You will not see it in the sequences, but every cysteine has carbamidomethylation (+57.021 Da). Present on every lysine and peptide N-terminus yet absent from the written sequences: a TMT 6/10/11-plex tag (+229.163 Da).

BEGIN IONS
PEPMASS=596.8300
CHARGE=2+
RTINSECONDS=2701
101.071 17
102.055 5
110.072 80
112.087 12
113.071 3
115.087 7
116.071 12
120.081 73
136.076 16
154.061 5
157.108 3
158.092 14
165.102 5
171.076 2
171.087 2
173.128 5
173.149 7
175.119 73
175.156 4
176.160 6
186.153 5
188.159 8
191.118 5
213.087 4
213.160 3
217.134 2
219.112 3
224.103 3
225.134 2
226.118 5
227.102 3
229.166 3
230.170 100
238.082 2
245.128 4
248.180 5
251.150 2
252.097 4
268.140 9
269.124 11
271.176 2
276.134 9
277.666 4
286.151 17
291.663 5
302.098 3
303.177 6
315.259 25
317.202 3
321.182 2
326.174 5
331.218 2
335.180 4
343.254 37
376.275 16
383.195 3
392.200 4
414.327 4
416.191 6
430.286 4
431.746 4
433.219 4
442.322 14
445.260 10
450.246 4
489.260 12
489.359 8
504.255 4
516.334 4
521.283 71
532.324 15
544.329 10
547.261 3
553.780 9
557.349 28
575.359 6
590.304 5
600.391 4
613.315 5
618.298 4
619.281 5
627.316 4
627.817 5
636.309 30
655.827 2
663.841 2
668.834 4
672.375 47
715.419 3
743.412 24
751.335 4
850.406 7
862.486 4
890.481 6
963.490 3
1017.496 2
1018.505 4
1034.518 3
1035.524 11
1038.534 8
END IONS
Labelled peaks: {"175.12": "y1 +R", "303.18": "y2 +Q", "450.25": "y3 +F", "521.28": "y4 +A", "636.31": "y5 +N(+0.98)", "751.34": "y6 +D", "850.41": "y7 +V", "343.25": "b1 +L", "442.32": "b2 +V", "557.35": "b3 +D", "672.38": "b4 +N(+0.98)", "743.41": "b5 +A", "890.48": "b6 +F", "157.11": "y1-H2O", "158.09": "y1-NH3", "286.15": "y2-NH3", "433.22": "y3-NH3", "504.26": "y4-NH3", "619.28": "y5-NH3", "315.26": "a1", "414.33": "a2", "715.42": "a5", "862.49": "a6", "191.12": "AF-CO internal", "219.11": "AF internal", "276.13": "FQ internal", "302.10": "DN(+0.98)A internal", "101.07": "imm(Q)", "112.09": "imm(R-NH3)", "120.08": "imm(F)", "230.17": "tag ion"}
Shortlist:
- LVDN(+0.98)AFQR (99%)
Chemical formula: C50[13C]4H86N13[15N]O16 | Error: +0.3 ppm | Backbone bonds with an ion: 7 of 7 | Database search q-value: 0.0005 | Species: Homo sapiens | Measured neutral mass: 1191.645 Da | Order not shown by the fragments: none

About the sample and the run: Source species: Homo sapiens. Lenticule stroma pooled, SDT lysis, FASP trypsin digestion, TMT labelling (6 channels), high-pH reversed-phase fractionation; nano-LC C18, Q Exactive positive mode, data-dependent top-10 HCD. Conditions of this sample: run type: fraction series; material: corneal stroma tissue (surgical lenticule); clinical group: myopia; tmt channels: low myopia (3 pools) and high myopia (3 pools); fraction: fraction 5. Digested with trypsin. The peptide ions were fragmented by HCD; the mass spectrometer was Q Exactive.